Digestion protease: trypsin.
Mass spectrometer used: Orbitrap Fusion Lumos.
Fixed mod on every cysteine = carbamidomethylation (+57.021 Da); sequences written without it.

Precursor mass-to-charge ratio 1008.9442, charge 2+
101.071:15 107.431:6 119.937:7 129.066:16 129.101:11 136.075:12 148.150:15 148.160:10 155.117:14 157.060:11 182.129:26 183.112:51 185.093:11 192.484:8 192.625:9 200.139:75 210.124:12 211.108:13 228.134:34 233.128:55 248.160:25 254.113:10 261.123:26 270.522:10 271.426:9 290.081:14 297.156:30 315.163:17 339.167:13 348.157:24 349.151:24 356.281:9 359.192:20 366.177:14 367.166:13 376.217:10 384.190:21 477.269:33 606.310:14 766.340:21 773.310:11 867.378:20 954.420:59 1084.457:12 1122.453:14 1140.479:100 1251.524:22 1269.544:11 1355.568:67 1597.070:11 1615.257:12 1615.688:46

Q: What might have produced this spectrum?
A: QVSSPYSQGESTCETQTK (0.99)

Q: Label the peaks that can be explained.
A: 101.07 is a1; 129.10 is y1-H2O; 136.08 is imm Y; 185.09 is internal SP; 200.14 is a2; 210.12 is b2-H2O; 211.11 is b2-NH3; 228.13 is b2; 233.13 is internal PY-CO; 248.16 is y2; 261.12 is internal PY; 290.08 is internal CE; 297.16 is b3-H2O; 315.16 is b3; 348.16 is internal SPY; 359.19 is y3-NH3; 376.22 is y3; 384.19 is b4-H2O; 477.27 is y4; 606.31 is y5; 766.34 is y6; 867.38 is y7; 954.42 is y8; 1122.45 is y10-H2O; 1140.48 is y10; 1251.52 is b12; 1355.57 is y12; 1615.69 is y14

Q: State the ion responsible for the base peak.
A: The peak at m/z 1140.479 is y10: the last 10 residues (GESTCETQTK), charge 1+.

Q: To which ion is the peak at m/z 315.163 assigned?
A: Ion: b3. m/z: 315.163. Corresponds to the first 3 residues (QVS), charge 1+.

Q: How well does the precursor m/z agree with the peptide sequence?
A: Theory gives m/z 1008.9444; the error is then -0.2 ppm.

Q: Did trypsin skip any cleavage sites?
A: There are none.